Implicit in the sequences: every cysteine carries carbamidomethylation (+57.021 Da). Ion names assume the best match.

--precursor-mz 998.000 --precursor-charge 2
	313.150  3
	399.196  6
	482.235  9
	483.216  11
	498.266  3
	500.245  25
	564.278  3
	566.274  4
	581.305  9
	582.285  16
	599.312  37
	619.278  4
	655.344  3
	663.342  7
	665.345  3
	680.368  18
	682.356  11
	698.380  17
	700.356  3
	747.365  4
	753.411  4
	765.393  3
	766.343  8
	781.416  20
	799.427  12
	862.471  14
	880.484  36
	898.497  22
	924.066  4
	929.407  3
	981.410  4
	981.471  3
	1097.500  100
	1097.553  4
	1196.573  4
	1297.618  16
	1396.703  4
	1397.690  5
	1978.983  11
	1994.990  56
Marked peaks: 619.278 is y5; 766.343 is y6; 929.407 is y7; 1097.500 is y9; 1196.573 is y10; 1297.618 is y11; 500.245 is b5; 599.312 is b6; 698.380 is b7; 799.427 is b8; 898.497 is b9; 482.235 is b5-H2O; 483.216 is b5-NH3; 581.305 is b6-H2O; 582.285 is b6-NH3; 680.368 is b7-H2O; 781.416 is b8-H2O; 880.484 is b9-H2O; 1994.990 is prec; 399.196 is internal-VNNA
Suggested sequence: TVNNAVVTVPAYFNDSQR
Confidence: probable, 90%
Chemical formula: C87H135N25O29
Share of listed intensity explained: 81%
Precursor neutral mass: 1993.985 Da
Residues whose order the peaks leave open: T1-A5, P10-A11, N14-R18

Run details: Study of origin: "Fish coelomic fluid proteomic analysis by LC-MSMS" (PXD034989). Digestion was done with trypsin. Note that the instrument was timsTOF Pro.